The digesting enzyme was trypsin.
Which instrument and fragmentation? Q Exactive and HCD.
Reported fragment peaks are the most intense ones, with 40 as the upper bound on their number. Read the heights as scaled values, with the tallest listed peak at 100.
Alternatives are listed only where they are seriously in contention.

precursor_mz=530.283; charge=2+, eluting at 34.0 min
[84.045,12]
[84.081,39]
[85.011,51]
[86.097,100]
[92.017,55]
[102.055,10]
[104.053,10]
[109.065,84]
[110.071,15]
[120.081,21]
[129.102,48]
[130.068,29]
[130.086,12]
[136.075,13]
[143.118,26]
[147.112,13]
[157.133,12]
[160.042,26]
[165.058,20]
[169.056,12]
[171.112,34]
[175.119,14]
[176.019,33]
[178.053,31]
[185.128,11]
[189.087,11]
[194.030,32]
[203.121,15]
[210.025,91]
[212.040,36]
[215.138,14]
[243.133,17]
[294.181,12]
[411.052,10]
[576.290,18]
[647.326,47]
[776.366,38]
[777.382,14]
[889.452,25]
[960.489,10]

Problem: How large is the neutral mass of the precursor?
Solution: The expression (m/z − 1.00728) × 2 evaluates to 1058.551 Da.

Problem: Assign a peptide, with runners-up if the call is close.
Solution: VALEACVQAR
Reliability: confident, 99%
Other contenders: none in contention

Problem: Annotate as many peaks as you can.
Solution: imm(E-H2O) 84.045 | imm(L/I) 86.097 | imm(E) 102.055 | a2 143.118 | b2 171.112 | y1 175.119 | y5 576.290 | y6 647.326 | y7 776.366 | y8 889.452 | y9 960.489

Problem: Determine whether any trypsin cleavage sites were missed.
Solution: The peptide contains none.

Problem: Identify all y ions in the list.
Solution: y1, y5, y6, y7, y8 and y9.